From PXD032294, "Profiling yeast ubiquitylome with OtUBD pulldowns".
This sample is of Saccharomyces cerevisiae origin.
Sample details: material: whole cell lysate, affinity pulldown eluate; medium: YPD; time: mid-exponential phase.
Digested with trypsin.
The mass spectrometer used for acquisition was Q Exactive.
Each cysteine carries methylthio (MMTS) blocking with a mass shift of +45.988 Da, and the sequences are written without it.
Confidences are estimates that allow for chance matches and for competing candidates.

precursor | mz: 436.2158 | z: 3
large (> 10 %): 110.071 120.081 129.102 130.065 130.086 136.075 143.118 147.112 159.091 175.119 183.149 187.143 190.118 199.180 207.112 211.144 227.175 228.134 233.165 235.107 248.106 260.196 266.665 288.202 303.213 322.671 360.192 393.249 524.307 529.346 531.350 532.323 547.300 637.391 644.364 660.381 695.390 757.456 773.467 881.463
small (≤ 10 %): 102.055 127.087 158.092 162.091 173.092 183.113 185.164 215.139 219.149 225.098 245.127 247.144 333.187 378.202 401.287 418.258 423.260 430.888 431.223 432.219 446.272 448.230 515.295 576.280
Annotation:
y1	175.119
y2	288.202
y4	532.323
y4++	266.665
y5	695.390
y6	881.463
y1-NH3	158.092
y4-NH3	515.295
Imm-H	110.071
Imm-F	120.081
Imm-Y	136.075
Imm-W	159.091
Hits:
- NSSHWYPFLR (99%)
Theoretical neutral mass: 1305.6255 Da
Backbone bonds with an ion: 5 of 9
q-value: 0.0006
From protein: Ribosomal lysine N-methyltransferase 3 (RKM3, P38222)
Species: Saccharomyces cerevisiae
Order not fixed by the main ion series: N1-H4, P7-F8